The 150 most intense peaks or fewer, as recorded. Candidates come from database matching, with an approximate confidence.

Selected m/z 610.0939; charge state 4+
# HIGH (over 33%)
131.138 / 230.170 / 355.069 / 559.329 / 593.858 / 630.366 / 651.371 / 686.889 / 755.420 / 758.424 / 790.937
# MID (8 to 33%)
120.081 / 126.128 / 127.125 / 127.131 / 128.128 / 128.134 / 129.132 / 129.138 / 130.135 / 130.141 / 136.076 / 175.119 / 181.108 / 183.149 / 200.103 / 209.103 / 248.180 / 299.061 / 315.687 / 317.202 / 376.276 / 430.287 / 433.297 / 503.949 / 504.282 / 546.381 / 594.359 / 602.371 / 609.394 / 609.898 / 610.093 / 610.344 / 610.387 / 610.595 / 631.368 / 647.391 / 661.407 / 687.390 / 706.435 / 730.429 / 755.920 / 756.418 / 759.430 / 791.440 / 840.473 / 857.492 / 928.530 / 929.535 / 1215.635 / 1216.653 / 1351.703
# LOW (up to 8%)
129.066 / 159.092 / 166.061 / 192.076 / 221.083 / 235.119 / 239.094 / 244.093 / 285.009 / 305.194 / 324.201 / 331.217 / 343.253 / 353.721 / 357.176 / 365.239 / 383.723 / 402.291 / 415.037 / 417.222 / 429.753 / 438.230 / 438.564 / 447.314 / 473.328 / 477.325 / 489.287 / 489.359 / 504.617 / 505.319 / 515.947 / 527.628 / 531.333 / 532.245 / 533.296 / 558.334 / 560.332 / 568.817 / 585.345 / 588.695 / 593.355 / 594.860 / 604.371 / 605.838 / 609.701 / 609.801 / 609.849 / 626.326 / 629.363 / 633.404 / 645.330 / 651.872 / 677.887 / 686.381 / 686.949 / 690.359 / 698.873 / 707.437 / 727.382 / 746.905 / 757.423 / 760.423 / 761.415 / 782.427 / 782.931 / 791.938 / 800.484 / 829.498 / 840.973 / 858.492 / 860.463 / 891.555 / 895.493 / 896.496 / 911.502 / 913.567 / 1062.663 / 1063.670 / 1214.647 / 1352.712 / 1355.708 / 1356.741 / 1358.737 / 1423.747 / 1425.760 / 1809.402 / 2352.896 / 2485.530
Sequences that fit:
1. (tmt)-SLEAQVAHADQQLRDLGK(tmt) 0.99
PTMs: a TMT 6/10/11-plex tag on the N-terminus and a TMT 6/10/11-plex tag on K18 | Theoretical neutral mass: 2436.3491 Da | Share of listed intensity explained: 77% | Bond coverage: 15 of 17 | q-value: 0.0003 | Measured neutral mass: 2436.346 Da | Order taken from the database: Q12-R14
Fragment ions: 126.13 = reporter ion; 127.13 = reporter ion; 127.13 = reporter ion; 128.13 = reporter ion; 128.13 = reporter ion; 129.13 = reporter ion; 129.14 = reporter ion; 130.14 = reporter ion; 130.14 = reporter ion; 131.14 = reporter ion; 181.11 = int. AH-CO; 200.10 = int. AQ; 209.10 = int. AH; 230.17 = cleaved tag; 244.09 = int. DQ; 317.20 = b1; 376.28 = y1; 402.29 = a2; 430.29 = b2; 433.30 = y2; 503.95 = y11+++; 504.28 = y11+++ M+1; 504.62 = y11+++ M+2; 527.63 = y12+++; 531.33 = a3; 533.30 = b8++; 546.38 = y3; 559.33 = b3; 560.33 = b3 M+1; 568.82 = b9++; 585.35 = y8-NH3++; 593.86 = y8++; 594.36 = y8++ M+1; 594.86 = y8++ M+2; 602.37 = a4; 605.84 = precursor-NH3++++; 610.09 = precursor++++; 610.34 = precursor++++ M+1; 610.60 = precursor++++ M+2; 626.33 = b10++; 630.37 = b4; 631.37 = b4 M+1; 651.37 = y9++; 651.87 = y9++ M+1; 661.41 = y4; 677.89 = y10-H2O++; 686.89 = y10++; 687.39 = y10++ M+1; 690.36 = b11++; 730.43 = a5; 746.91 = y11-NH3++; 755.42 = y11++; 755.92 = y11++ M+1; 756.42 = y11++ M+2; 758.42 = b5; 759.43 = b5 M+1; 782.43 = y12-NH3++; 782.93 = y12-NH3++ M+1; 790.94 = y12++; 791.44 = y12++ M+1; 791.94 = y12++ M+2; 800.48 = y5-NH3; 829.50 = a6; 840.47 = y13++; 840.97 = y13++ M+1; 857.49 = b6; 858.49 = b6 M+1; 895.49 = y14-H2O++; 911.50 = b7-NH3; 913.57 = y6-NH3; 928.53 = b7; 929.54 = b7 M+1

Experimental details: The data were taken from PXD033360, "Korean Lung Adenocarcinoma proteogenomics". Sample from Homo sapiens. The sample: material: lung tissue; clinical group: never-smoker lung adenocarcinoma without EGFR or ALK alteration; extract: tryptic peptides, high-pH reversed-phase fraction, global proteome; fraction: 12. The sample was digested using trypsin. Peptides were fragmented with HCD and the spectra were recorded on Q Exactive.